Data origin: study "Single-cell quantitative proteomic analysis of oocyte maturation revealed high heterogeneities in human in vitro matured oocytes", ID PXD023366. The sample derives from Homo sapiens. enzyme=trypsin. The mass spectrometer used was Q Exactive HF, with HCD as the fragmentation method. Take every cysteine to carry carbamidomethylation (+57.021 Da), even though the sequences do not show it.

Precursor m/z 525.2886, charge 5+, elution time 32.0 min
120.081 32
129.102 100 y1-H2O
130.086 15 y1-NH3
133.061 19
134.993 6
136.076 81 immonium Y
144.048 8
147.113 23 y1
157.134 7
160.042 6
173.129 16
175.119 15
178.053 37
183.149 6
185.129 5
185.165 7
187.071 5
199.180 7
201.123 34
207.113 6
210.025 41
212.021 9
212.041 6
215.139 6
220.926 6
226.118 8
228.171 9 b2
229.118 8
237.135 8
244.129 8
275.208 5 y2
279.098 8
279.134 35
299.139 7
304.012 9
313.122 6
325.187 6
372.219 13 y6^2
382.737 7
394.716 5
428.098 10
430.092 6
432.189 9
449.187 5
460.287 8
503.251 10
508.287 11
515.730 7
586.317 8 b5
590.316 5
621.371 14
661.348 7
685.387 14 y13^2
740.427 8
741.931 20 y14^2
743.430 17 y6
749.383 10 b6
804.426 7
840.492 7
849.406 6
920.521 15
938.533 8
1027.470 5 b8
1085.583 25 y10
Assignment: VKETQYYDILGVKPSASPEEIKK (prob. 90%)
PTMs: none | Molecular formula: C119H192N28O38 | Calculated mass: 2621.3952 Da | Precursor mass error: +4.3 ppm | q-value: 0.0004 | Protein: DnaJ homolog subfamily A member 4 (DNAJA4, Q8WW22) | Protein positions: 2-24 | Measured neutral mass: 2621.407 Da